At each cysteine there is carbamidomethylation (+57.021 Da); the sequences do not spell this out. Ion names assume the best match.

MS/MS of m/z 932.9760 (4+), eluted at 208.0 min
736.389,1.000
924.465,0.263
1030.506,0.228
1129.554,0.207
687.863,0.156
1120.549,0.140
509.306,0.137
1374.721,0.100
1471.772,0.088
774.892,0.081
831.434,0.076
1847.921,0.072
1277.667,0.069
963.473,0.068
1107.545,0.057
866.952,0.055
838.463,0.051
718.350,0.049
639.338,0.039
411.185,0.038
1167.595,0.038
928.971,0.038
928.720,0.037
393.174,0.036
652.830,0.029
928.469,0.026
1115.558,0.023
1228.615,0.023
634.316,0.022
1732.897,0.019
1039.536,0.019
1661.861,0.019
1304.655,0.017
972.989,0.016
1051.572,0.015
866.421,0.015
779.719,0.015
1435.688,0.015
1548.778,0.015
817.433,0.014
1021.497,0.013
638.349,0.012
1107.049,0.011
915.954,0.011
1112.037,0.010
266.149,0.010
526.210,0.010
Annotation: -
Likeliest peptide: no reliable match
Observed mass: 3727.875 Da

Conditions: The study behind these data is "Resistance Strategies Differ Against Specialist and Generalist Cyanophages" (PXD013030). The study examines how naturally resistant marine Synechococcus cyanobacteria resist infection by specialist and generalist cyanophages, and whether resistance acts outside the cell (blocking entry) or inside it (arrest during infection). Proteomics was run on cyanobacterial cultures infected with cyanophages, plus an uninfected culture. Experimental condition: organism: Synechococcus; treatment: cyanophage infection. Proteins were proteolysed with trypsin. MS/MS on Q Exactive, fragmentation by HCD.